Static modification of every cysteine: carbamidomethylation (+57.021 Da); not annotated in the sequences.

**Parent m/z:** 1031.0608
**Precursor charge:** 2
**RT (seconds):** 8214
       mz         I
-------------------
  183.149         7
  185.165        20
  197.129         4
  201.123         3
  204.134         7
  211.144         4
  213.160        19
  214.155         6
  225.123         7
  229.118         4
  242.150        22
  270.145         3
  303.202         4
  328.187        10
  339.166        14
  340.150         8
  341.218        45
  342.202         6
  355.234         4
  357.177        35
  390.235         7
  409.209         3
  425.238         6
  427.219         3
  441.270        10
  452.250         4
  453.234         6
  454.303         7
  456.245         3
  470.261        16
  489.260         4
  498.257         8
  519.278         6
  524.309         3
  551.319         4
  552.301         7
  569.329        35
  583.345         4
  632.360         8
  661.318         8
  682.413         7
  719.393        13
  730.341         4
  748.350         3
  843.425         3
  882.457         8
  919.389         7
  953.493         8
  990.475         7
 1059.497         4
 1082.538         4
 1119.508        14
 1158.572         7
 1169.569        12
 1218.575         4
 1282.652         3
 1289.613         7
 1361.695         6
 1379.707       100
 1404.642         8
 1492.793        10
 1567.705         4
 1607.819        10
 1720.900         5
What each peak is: y13 1379.707, b3 341.218, internal QLD 357.177, b5 569.329, internal IQ 242.150, a2 185.165, b2 213.160, internal IQLD 470.261, y7 719.393, y11 1169.569, y15 1607.819, y14 1492.793, internal PISEAY 661.318, internal PISEA 498.257, y9 953.493, y8 882.457, y6 632.360, b6 682.413, b5-17 552.301, b4 454.303, y2 204.134, internal IP-28 183.149, y4 390.235, y5 519.278, internal LDI 342.202, y13-18 1361.695, internal IQ-28 214.155, y16 1720.900, internal IP 211.144, b5-18 551.319, internal LD 229.118, y10 1082.538, y3 303.202, internal IQL 355.234, y12 1282.652, internal PISE 427.219, internal IS 201.123
Candidates:
#1 VIQLDIPISEAYSLESVGK, probability 0.99
Molecular formula: C93H153N21O31
Calculated mass: 2060.1041 Da
Precursor mass error: +1.4 ppm
Bonds covered: 16 of 18
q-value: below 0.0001
Protein match: N-acyl-aromatic-L-amino acid amidohydrolase (LOC127354678, A0A8C4E6Q7)
Protein positions: 150-168
Neutral mass: 2060.107 Da
Residues whose order the peaks leave open: V1-I2, G18-K19
Likely interfering peptide: LNGPLYDAVSIAEDDQWR, 2+, precursor 1031.50. Ions: y3 489.260, y7 919.389, y9 1119.508, y10 1218.575, y11 1289.613, y12 1404.642, y13 1567.705

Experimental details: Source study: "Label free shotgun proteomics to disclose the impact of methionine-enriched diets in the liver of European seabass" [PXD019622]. The sample was obtained from Dicentrarchus labrax. Experimental condition: material: liver; time: 85 days of feeding. Proteins were digested with trypsin. Acquisition instrument: Q Exactive.